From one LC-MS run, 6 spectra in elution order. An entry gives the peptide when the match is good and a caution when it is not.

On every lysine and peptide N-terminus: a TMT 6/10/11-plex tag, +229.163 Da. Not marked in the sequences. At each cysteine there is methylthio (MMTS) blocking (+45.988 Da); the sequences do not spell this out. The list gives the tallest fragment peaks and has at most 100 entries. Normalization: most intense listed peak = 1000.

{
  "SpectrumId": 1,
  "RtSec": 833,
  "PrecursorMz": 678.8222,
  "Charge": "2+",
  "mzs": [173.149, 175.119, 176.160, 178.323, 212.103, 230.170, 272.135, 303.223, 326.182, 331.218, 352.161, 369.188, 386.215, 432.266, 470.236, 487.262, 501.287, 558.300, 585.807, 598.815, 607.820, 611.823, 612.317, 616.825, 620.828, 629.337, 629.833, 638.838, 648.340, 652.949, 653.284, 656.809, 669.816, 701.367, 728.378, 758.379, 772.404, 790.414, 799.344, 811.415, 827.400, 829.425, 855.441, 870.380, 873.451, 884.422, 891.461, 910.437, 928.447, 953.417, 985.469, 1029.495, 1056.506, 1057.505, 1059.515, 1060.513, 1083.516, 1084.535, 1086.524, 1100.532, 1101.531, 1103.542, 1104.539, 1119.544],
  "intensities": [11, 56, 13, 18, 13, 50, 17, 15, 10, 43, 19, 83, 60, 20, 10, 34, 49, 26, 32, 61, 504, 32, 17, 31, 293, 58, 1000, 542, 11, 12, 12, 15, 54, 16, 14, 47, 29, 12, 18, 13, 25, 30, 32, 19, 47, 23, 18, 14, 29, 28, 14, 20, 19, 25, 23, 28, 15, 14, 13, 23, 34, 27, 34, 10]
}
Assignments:
175.119 y1+
212.103 internal-PN
230.170 cleaved tag
272.135 y2-NH3+
303.223 a1+
331.218 b1+
369.188 y3-NH3+
386.215 y3+
432.266 b2+
470.236 y4-NH3+
487.262 y4+
501.287 b3-H3PO4+
558.300 y5+
629.337 y6+
629.833 prec-H3PO4++
669.816 prec-H2O++
701.367 b5-H3PO4+
758.379 y7+
772.404 b6-H3PO4+
799.344 b5+
827.400 y8-H3PO4+
870.380 b6+
873.451 b7-H3PO4+
928.447 y9-H3PO4+
953.417 b7-H2O+
ID: TTS[+79.9663]EAATPNR
Certainty: 0.98

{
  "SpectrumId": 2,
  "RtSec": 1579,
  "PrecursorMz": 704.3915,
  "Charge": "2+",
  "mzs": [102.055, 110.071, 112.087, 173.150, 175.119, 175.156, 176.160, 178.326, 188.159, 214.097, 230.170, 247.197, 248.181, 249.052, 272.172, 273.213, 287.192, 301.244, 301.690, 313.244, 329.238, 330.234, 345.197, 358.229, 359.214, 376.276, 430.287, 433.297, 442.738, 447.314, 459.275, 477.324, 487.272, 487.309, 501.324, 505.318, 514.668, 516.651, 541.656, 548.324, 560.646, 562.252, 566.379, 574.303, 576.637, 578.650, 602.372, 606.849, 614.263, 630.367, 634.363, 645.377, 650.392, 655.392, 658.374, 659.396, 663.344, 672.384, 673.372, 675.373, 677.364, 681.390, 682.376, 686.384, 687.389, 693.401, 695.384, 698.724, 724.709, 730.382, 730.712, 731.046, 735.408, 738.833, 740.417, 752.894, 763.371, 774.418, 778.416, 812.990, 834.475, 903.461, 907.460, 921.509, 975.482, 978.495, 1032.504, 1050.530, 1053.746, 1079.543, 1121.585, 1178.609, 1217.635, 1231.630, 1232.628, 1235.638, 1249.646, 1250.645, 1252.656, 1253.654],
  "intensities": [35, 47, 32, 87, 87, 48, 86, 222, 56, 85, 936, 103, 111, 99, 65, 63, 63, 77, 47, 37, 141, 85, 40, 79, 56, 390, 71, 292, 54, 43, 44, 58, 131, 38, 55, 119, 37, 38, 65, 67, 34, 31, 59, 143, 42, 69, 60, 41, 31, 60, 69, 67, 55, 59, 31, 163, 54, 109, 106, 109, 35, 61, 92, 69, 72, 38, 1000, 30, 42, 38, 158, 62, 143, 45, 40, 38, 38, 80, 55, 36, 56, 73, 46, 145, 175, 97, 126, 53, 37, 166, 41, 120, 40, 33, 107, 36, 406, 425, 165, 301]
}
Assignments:
102.055 imm(E)
230.170 cleaved tag
287.192 b1+
330.234 a2+
358.229 b2+
376.276 y1+
459.275 a3+
487.272 b3+
487.309 y2-H2O+
505.318 y2+
574.303 b4+
634.363 y3+
645.377 a5+
673.372 b5+
695.384 prec-H2O++
735.408 y4+
774.418 b6+
834.475 y5+
903.461 b7+
921.509 y6+
1032.504 b8+
1121.585 y8+
ID: GAESVTEEK
Certainty: 0.99

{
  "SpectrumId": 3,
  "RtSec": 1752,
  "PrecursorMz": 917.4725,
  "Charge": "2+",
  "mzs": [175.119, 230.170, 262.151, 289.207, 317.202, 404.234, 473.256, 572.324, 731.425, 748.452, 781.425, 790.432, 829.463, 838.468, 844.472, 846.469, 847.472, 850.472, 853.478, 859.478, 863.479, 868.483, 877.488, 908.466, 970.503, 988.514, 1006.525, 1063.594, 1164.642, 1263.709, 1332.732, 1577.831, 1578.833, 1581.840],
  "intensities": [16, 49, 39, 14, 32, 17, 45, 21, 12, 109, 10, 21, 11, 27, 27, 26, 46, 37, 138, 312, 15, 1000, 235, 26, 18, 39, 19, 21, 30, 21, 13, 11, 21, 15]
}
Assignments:
175.119 y1+
230.170 cleaved tag
262.151 y2+
289.207 a1+
317.202 b1+
404.234 b2+
473.256 b3-H3PO4+
572.324 b4-H3PO4+
731.425 y4-NH3+
748.452 y4+
781.425 b11-H3PO4++
863.479 y5+
868.483 prec-H3PO4++
908.466 prec-H2O++
988.514 b8-H3PO4+
1063.594 y7+
1164.642 y8+
1263.709 y9+
1332.732 y10-H3PO4+
ID: SSS[+79.9663]VTSIDKESR
Certainty: 0.98

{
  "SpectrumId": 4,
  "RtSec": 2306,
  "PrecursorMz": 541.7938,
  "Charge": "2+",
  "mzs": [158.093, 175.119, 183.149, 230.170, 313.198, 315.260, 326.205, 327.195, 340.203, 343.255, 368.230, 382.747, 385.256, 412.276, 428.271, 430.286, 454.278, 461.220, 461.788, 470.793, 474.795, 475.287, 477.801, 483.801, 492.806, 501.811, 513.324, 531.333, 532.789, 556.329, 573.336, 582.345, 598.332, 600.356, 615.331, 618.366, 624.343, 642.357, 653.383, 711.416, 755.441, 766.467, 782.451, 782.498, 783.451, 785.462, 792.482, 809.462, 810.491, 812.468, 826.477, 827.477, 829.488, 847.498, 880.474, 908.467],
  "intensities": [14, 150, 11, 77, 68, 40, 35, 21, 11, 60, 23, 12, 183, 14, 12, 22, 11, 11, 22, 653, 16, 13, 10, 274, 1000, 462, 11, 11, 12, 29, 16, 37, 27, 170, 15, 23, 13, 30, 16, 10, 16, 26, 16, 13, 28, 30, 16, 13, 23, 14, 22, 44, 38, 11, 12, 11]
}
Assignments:
158.093 y1-NH3+
175.119 y1+
230.170 cleaved tag
315.260 a1+
343.255 b1+
368.230 y3-NH3+
385.256 y3+
412.276 b2-H2O+
430.286 b2+
454.278 y4-H3PO4+
492.806 prec-H3PO4++
513.324 b3-H2O+
531.333 b3+
532.789 prec-H2O++
600.356 b4-H3PO4+
642.357 y6-H3PO4+
810.491 b6-H3PO4+
880.474 a6+
908.467 b6+
ID: ISTS[+79.9663]PIR
Certainty: 0.98

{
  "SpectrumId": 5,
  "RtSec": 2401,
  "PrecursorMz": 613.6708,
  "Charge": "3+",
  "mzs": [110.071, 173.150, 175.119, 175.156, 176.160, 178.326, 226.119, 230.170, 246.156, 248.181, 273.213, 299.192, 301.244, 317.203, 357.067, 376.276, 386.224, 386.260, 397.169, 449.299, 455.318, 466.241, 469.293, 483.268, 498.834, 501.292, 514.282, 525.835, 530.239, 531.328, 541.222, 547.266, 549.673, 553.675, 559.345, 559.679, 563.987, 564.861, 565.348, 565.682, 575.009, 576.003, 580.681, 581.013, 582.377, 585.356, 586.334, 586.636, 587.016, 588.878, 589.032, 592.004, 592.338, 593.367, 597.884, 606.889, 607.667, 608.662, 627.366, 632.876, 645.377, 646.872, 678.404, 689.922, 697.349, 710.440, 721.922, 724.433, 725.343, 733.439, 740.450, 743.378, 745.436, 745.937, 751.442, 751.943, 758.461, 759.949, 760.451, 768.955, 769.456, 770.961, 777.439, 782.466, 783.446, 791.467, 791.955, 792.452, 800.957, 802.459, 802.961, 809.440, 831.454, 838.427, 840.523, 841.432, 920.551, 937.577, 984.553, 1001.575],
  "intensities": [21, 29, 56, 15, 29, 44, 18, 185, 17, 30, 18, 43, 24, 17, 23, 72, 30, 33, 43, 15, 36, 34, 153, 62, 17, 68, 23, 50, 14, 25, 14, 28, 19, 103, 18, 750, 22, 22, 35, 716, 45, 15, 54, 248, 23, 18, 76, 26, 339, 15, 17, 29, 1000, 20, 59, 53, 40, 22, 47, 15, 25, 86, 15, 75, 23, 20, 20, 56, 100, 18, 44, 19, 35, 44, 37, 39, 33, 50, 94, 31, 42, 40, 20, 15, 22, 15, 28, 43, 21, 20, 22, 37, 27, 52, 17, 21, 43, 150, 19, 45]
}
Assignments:
175.119 y1+
230.170 cleaved tag
386.224 b2-H3PO4+
397.169 b1+
469.293 y6-CH4SO++
483.268 y4-CH4SO+
501.292 y6++
514.282 b4-H3PO4+
530.239 y4-NH3+
541.222 b3+
547.266 y4+
581.013 prec-H3PO4+++
592.338 prec-CH4SO+++
597.884 b8-H3PO4++
607.667 prec-H2O+++
627.366 b5-H3PO4+
646.872 b8++
678.404 y10++
689.922 y11-CH4SO++
697.349 a5+
710.440 b10-H3PO4++
721.922 y11++
725.343 b5+
740.450 b6-H3PO4+
838.427 b6+
840.523 y5-CH4SO+
937.577 y6-CH4SO+
984.553 y6-NH3+
1001.575 y6+
ID: S[+79.9663]SGALLPKPQM[+15.9949]R
Certainty: 0.85
Close rivals: SS[+79.9663]GALLPKPQM[+15.9949]R - 0.10

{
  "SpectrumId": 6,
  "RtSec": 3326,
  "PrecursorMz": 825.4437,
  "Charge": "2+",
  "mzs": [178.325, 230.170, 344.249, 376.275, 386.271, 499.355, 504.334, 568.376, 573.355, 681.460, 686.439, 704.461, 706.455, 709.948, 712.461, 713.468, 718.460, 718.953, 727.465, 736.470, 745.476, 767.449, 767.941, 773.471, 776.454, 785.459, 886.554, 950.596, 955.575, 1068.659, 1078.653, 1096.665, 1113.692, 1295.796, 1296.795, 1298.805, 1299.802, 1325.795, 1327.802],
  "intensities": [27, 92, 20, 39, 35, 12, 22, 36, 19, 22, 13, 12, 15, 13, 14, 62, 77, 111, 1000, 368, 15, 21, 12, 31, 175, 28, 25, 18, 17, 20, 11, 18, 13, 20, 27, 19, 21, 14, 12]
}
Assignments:
230.170 cleaved tag
376.275 y1+
386.271 b1+
499.355 b2+
504.334 y2+
568.376 b3-H3PO4+
573.355 y3-H3PO4+
681.460 b4-H3PO4+
686.439 y4-H3PO4+
773.471 y5-H3PO4+
776.454 prec-H3PO4++
886.554 y6-H3PO4+
ID: RLS[+79.9663]LSLS[+79.9663]QK
Certainty: 0.60
Close rivals: RLS[+79.9663]LS[+79.9663]LSQK - 0.35

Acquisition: This sample is of Mus musculus origin. Sample conditions: strain: C57BL/6J; material: quadriceps muscle; extract: TiO2 phosphopeptide enrichment (acetyl-lysine flow-through); sex: male; mixed groups: young, aged, aged + Corylin, pooled reference. Digest: trypsin. The instrument in this experiment was Orbitrap Fusion Lumos.